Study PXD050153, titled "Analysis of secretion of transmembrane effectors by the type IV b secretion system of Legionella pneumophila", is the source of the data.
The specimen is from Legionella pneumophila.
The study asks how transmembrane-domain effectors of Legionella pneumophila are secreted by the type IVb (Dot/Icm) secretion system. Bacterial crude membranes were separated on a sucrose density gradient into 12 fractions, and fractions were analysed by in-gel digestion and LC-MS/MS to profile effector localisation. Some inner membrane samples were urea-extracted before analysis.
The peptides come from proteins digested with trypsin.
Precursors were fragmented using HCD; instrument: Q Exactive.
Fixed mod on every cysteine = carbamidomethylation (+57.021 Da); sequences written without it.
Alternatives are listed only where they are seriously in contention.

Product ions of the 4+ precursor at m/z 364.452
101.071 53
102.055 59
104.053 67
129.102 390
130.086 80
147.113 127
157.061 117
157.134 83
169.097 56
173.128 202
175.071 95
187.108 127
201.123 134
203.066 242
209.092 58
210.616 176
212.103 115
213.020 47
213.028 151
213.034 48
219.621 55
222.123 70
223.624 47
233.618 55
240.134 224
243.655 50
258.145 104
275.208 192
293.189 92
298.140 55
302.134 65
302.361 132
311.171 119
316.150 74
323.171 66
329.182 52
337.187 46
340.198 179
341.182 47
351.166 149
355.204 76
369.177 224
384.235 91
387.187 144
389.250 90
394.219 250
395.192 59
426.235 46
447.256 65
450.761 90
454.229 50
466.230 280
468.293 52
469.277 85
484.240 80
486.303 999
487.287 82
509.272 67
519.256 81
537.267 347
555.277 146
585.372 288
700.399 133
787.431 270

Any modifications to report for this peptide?
Yes (deamidation on Q3).

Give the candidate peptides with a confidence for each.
{"EKQ[+0.9840]PAISDVPNKK": 0.99}

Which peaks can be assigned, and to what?
a1 (102.06), y1-H2O (129.10), y1-NH3 (130.09), y1 (147.11), int. PA (169.10), int. IS-CO (173.13), int. SD-CO (175.07), int. IS (201.12), int. SD (203.07), int. PN (212.10), b4-H2O++ (233.62), b2-H2O (240.13), y4++ (243.66), b2 (258.15), y2 (275.21), y5++ (293.19), int. Q[+0.9840]PA (298.14), int. SDV (302.13), int. VPN (311.17), int. ISD (316.15), int. PNK (340.20), b3-H2O (369.18), b3 (387.19), y3 (389.25), y7++ (394.22), int. KQ[+0.9840]PA (426.24), y8++ (450.76), b4-H2O (466.23), y4-H2O (468.29), y4-NH3 (469.28), b4 (484.24), y4 (486.30), b5-H2O (537.27), b5 (555.28), y5 (585.37), y6 (700.40), y7 (787.43)

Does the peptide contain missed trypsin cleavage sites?
The count is 2, after K2 and K12.

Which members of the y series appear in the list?
y1, y2, y3, y4, y5, y6, y7 and y8.